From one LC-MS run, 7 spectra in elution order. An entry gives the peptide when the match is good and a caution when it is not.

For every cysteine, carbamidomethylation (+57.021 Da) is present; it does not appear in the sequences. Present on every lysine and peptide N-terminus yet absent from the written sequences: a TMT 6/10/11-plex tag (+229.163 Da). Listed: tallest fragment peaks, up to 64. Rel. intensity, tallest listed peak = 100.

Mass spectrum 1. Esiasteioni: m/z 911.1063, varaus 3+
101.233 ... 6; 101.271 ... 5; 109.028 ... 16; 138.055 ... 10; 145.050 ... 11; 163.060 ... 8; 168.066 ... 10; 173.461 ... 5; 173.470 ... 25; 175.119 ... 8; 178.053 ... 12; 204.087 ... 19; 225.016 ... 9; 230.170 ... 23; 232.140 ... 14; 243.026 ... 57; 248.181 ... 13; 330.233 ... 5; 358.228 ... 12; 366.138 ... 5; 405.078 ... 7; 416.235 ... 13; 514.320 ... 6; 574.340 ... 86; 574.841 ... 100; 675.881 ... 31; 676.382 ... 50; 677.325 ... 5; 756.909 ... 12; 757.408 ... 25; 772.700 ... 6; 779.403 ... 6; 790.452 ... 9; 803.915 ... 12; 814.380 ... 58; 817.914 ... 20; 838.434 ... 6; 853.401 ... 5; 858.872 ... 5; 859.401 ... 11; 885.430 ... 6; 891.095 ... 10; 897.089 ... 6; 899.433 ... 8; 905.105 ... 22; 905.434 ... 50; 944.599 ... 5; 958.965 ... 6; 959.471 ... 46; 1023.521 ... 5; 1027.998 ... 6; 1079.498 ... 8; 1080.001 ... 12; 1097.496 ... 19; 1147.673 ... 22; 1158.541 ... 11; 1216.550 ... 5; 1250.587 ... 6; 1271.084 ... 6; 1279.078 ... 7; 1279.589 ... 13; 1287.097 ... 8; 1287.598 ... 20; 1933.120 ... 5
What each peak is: 175.119 y1 +R | 232.140 y2 +G | 677.325 y7 | 814.380 y8 +H | 1097.496 y11 +PAD | 1158.541 y20^2 | 772.700 y20^3 | 416.235 b2 +AD | 817.914 b11^2 | 959.471 b14^2 +PAD | 1027.998 b15^2 +H | 1250.587 b20^2 | 905.105 precursor-H2O^3 | 905.434 precursor-NH3^3 | 230.170 cleaved tag
Assignment: ADENKPAANNEPADHASASEGR with a sodium ion in place of a proton (+21.982 Da) (unlocalised) 0.40
Neutral mass: 2730.297 Da

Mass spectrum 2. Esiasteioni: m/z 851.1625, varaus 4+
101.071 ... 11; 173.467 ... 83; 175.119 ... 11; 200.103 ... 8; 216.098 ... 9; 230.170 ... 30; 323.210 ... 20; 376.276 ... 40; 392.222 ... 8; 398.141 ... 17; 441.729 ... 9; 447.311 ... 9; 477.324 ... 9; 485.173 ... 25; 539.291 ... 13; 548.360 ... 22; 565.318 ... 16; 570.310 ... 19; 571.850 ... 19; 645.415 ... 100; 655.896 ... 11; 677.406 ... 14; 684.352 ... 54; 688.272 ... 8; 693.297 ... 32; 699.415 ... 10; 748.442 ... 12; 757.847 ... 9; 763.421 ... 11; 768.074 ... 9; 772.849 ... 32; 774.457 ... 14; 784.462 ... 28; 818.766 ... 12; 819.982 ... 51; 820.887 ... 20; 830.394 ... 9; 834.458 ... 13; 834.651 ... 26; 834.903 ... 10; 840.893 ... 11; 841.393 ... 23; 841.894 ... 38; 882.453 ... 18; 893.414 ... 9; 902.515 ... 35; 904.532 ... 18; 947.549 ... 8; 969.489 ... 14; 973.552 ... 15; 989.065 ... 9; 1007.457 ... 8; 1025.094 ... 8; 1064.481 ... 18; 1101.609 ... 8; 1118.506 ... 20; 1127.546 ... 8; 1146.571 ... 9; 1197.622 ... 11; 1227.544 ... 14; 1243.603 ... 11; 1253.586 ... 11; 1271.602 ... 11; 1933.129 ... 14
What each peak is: 376.276 y1 +K | 447.311 y2 +A | 548.360 y3 +T | 645.415 y4 +P | 323.210 y4^2 | 774.457 y5 +E | 902.515 y7 +GA | 973.552 y8 +A | 1101.609 y9 +Q | 570.310 b4 | 684.352 b5 +N | 882.453 b7 +PT | 969.489 b8 +S | 1127.546 b10 +GT | 1271.602 b12 +GS | 1253.586 b12-H2O | 200.103 int. AGA | 216.098 int. GTG | 101.071 immonium Q | 230.170 cleaved tag
Assignment: AGPDNPTSGTGSPSN(+0.98)SGNNEQVQAGAEPTAK as its M+2 isotope 0.25 or AGPDNPTSGTGSPSNSGN(+0.98)NEQVQAGAEPTAK as its M+2 isotope 0.25 or AGPDNPTSGTGSPSNSGNN(+0.98)EQVQAGAEPTAK as its M+2 isotope 0.25 or AGPDNPTSGTGSPSNSGNNEQ(+0.98)VQAGAEPTAK as its M+2 isotope 0.05
From protein: GRIP domain-containing protein (CTHT_0011310, G0S0U9)
Location: 112-142
Species: Chaetomium thermophilum
Neutral mass: 3400.621 Da (M+2 peak)

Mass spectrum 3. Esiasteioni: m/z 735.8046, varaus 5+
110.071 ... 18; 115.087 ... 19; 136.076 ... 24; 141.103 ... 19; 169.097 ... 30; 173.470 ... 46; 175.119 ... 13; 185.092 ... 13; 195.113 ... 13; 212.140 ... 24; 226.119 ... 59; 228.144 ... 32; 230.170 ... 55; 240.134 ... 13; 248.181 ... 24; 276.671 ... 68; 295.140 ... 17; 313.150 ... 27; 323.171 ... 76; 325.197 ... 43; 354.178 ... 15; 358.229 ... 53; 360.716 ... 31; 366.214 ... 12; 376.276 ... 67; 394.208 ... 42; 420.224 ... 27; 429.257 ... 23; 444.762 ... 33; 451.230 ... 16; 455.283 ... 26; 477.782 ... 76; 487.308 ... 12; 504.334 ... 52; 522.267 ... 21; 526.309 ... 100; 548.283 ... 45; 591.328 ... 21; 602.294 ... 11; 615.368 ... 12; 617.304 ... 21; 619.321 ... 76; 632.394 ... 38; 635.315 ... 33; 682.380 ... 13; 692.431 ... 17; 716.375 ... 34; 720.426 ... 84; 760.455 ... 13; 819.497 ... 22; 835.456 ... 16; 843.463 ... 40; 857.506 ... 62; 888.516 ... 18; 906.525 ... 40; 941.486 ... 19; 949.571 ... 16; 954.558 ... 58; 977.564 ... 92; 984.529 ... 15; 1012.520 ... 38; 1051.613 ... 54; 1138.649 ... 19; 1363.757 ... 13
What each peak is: 376.276 y1 +K | 504.334 y2 +Q | 632.394 y3 +Q | 760.455 y4 +Q | 857.506 y5 +P | 429.257 y5^2 | 954.558 y6 +P | 477.782 y6^2 | 1051.613 y7 +P | 526.309 y7^2 | 1138.649 y8 +S | 1363.757 y10 +PQ | 682.380 y10^2 | 843.463 y13^2 +PPQ | 358.229 b2 +AG | 455.283 b3 +P | 720.426 b6 +PPA | 819.497 b7 +V | 906.525 b8 +S | 977.564 b9 +A | 487.308 y2-NH3 | 615.368 y3-NH3 | 888.516 b8-H2O | 692.431 a6 | 949.571 a9 | 141.103 int. PA-CO | 169.097 int. PA | 185.092 int. SP | 195.113 int. PP | 226.119 int. PQ | 295.140 int. PQS-H2O | 313.150 int. PQS | 323.171 int. PPQ | 354.178 int. PQQ | 394.208 int. QAPP | 420.224 int. PPPQ | 451.230 int. PPQQ | 522.267 int. PPQQA | 548.283 int. PPPQQ | 619.321 int. PPPQQA | 635.315 int. PPQPQS | 230.170 cleaved tag
Assignment: AGPPPAVSAPPPQQAPPQAPPQPQSPPPQQQK as its M+1 isotope 0.95
Modifications: only the fixed ones
Calculated mass: 3672.9782 Da
Share of listed intensity explained: 74%
Bond coverage: 16 of 31
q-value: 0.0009
From protein: Protein transport protein SEC31 (CTHT_0002660, G0RZE3)
Location: 1088-1119
Species: Chaetomium thermophilum
Neutral mass: 3673.987 Da (M+1 peak)
Stretches of unproven order: A1-G2, P4-A6, P10-A19, P20-Q22, P23-Q24

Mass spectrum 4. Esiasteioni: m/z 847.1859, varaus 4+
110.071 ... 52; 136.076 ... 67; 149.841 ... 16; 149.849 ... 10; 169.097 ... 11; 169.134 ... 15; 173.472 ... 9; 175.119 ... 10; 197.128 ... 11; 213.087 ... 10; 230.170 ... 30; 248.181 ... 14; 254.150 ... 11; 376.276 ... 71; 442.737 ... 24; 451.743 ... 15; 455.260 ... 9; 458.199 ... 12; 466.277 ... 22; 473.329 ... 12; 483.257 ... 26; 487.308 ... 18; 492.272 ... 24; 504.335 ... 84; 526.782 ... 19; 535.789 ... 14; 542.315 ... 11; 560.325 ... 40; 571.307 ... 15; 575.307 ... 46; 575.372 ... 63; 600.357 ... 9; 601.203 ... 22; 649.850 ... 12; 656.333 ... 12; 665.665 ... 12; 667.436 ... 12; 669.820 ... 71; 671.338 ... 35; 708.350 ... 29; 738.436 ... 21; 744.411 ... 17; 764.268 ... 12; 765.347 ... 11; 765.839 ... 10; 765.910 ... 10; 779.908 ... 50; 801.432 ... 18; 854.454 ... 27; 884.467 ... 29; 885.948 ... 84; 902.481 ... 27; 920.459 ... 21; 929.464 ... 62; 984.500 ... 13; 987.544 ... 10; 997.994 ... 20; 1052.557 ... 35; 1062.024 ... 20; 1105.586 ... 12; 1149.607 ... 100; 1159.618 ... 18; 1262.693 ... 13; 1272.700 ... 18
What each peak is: 175.119 y1 +R | 466.277 y4 +PPP | 854.454 y7 +PYQ | 1052.557 y9 +PT | 526.782 y9^2 | 1149.607 y10 +P | 575.307 y10^2 | 1262.693 y11 +L | 600.357 b3 +QLE | 649.850 b9^2 | 779.908 b11^2 +PY | 885.948 b13^2 +PD | 929.464 b14^2 +S | 997.994 b15^2 +H | 665.665 b15^3 | 1062.024 b16^2 +Q | 708.350 b16^3 | 920.459 b14-H2O^2 | 213.087 int. PD | 110.071 immonium H | 136.076 immonium Y | 230.170 cleaved tag
Assignment: QLEQRPESTPYPDSHQLPPTPYQPPPR as its M+1 isotope 0.90
Modifications: only the fixed ones
Calculated mass: 3383.7101 Da
Share of listed intensity explained: 45%
Bond coverage: 12 of 26
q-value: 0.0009
From protein: SANT SWI3, ADA2, N-coR and TFIIIB'' DNA-binding domain-containing protein (CTHT_0012090, G0S124)
Location: 500-526
Species: Chaetomium thermophilum
Neutral mass: 3384.714 Da (M+1 peak)
Stretches of unproven order: Q1-E3, Q4-T9, P10-Y11, P12-D13, P19-T20, P21-Q23

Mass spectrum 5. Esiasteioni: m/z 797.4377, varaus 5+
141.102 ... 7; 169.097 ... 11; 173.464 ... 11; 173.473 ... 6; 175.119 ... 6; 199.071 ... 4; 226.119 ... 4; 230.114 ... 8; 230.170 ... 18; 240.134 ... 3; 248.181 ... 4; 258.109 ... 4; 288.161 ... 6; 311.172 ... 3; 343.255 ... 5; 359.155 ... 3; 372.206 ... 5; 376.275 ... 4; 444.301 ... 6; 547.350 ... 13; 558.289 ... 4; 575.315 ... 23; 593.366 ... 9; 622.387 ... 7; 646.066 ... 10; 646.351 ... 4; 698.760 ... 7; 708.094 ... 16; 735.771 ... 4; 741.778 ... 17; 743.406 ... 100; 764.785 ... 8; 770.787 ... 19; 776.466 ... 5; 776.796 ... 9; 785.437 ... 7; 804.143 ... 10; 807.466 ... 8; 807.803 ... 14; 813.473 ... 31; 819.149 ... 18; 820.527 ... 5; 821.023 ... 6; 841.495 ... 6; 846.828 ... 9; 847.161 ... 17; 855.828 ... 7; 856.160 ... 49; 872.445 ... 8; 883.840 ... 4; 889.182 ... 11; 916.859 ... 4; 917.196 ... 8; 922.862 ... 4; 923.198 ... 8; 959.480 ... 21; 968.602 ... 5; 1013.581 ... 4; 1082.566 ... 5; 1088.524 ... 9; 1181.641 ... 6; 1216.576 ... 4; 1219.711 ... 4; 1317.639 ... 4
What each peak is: 175.119 y1 +R | 575.315 y5 | 288.161 y5^2 | 646.351 y6 +A | 743.406 y7 +P | 372.206 y7^2 | 872.445 y8 +E | 959.480 y9 +S | 1088.524 y10 +E | 1216.576 y11 +Q | 1317.639 y12 +T | 343.255 b1 +L | 444.301 b2 +T | 593.366 b7^2 | 820.527 b9^2 +PK | 547.350 b9^3 | 622.387 b11^3 +PQ | 968.602 b12^2 +A | 646.066 b12^3 | 708.094 b13^3 +W | 741.778 b14^3 +T | 770.787 b15^3 +S | 1219.711 b16^2 +Q | 813.473 b16^3 | 856.160 b17^3 +Q | 889.182 b18^3 +V | 922.862 b19^3 +T | 558.289 y5-NH3 | 141.102 int. PA-CO | 169.097 int. PA | 226.119 int. PQ | 230.114 int. TQ | 258.109 int. QE | 359.155 int. TQE | 230.170 cleaved tag | 821.023 b9^2 13C | 923.198 b19^3 13C
Assignment: LTPASEKPKPQAWTSQQVTQESEPAPTTTR as its M+1 isotope 0.98
Modifications: only the fixed ones
Calculated mass: 3981.1416 Da
Share of listed intensity explained: 71%
Bond coverage: 20 of 29
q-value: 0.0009
From protein: Uncharacterized protein (CTHT_0039320, G0S3Y5)
Location: 1040-1069
Species: Chaetomium thermophilum
Neutral mass: 3982.152 Da (M+1 peak)
Stretches of unproven order: P3-K7, P8-K9, P10-Q11, P26-T29

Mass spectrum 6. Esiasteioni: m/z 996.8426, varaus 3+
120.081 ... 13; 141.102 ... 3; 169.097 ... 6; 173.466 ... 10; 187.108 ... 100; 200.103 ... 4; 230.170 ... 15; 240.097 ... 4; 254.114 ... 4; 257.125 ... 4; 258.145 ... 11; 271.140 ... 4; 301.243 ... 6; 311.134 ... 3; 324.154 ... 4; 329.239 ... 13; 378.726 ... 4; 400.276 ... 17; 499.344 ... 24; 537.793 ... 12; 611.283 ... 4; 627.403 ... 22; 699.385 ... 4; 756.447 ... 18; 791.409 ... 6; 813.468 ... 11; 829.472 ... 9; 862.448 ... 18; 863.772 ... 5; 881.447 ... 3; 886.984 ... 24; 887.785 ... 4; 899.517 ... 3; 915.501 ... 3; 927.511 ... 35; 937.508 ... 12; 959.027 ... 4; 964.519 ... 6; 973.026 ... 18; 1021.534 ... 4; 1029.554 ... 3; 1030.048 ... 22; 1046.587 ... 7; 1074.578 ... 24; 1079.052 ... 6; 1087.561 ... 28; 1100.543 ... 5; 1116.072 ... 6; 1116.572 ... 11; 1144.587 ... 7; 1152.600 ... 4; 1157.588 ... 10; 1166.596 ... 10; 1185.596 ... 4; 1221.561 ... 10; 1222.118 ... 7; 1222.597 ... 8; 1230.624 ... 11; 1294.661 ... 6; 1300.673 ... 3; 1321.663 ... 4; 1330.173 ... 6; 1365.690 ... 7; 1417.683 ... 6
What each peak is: 1221.561 y8 | 611.283 y8^2 | 1417.683 y10 +PV | 791.409 b6 | 862.448 b7 +A | 1185.596 b10 +PPE | 230.170 cleaved tag
Assignment: NATSSTAPPEPSSLPVPSCEDQEK as its M+2 isotope 0.45
Neutral mass: 2987.506 Da (M+2 peak)

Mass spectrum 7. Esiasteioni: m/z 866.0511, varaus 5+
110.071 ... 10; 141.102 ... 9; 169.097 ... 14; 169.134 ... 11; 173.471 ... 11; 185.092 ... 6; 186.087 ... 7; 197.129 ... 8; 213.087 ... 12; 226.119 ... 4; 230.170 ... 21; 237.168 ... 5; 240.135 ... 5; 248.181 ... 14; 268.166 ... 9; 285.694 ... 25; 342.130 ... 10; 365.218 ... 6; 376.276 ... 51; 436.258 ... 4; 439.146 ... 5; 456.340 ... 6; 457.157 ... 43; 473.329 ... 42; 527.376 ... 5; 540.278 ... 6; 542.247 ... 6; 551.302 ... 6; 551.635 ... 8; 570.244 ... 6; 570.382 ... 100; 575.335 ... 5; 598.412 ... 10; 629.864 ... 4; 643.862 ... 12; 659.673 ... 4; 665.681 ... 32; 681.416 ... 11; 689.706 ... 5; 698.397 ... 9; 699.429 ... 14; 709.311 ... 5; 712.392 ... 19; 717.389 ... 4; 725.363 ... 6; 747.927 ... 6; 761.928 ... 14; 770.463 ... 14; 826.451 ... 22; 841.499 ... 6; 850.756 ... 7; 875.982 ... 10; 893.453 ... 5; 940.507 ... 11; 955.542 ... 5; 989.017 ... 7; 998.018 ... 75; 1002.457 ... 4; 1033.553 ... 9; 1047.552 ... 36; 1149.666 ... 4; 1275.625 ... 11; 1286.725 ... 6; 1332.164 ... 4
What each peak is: 376.276 y1 +K | 473.329 y2 +P | 237.168 y2^2 | 570.382 y3 +P | 285.694 y3^2 | 699.429 y4 +E | 770.463 y5 +A | 841.499 y6 +A | 955.542 y7 +N | 456.340 b2 +LL | 527.376 b3 +A | 598.412 b4 +A | 1149.666 b9 | 575.335 b9^2 | 1286.725 b10 +H | 643.862 b10^2 | 712.392 b11^2 +H | 761.928 b12^2 +V | 826.451 b13^2 +E | 551.302 b13^3 | 875.982 b14^2 +V | 940.507 b15^2 +E | 998.018 b16^2 +D | 665.681 b16^3 | 1047.552 b17^2 +V | 1275.625 b21^2 | 850.756 b21^3 | 1332.164 b22^2 +L | 681.416 y4-H2O | 989.017 b16-H2O^2 | 141.102 int. PA-CO | 169.097 int. PA | 169.134 int. VP-CO | 185.092 int. PD-CO | 186.087 int. NA | 197.129 int. VP | 213.087 int. PD | 268.166 int. APV | 342.130 int. PDE | 365.218 int. PAPV | 436.258 int. PAPVA | 457.157 int. PDED | 540.278 int. PVASNA | 570.244 int. PDEDL | 110.071 immonium H | 230.170 cleaved tag | 551.635 b13^3 13C
Assignment: LLAAHTQNAHHVEVEDVPDEDLPAPVASNANAAEPPK as its M+1 isotope 0.90 or LLAAHTQNAHHVEVEDVPDEDLPAPVASN(+0.98)ANAAEPPK 0.05
The 1 Da shift has two readings: isotope or deamidation.
Modifications: only the fixed ones
Calculated mass: 4324.2130 Da
Share of listed intensity explained: 88%
Bond coverage: 21 of 36
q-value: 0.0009
From protein: Putative SCP160 protein (CTHT_0044100, G0S906)
Location: 16-52
Species: Chaetomium thermophilum
Neutral mass: 4325.219 Da (M+1 peak)
Stretches of unproven order: L1-L2, H5-A9, P18-D21, P23-A30

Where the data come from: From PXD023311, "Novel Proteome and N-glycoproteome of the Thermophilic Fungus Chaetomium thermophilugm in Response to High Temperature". The sample was obtained from Thermochaetoides thermophila. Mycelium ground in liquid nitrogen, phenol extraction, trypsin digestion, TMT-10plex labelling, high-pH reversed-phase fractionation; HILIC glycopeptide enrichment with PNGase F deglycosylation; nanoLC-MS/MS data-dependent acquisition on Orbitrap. The sample: strain: CGMCC 3.17990; material: mycelium; medium: CCM medium; time: 3 days growth; temperature: 30, 50 and 55 °C mixed in one TMT set; fraction: 2. The digestion used trypsin. MS2 spectra: HCD, acquired on Q Exactive Plus.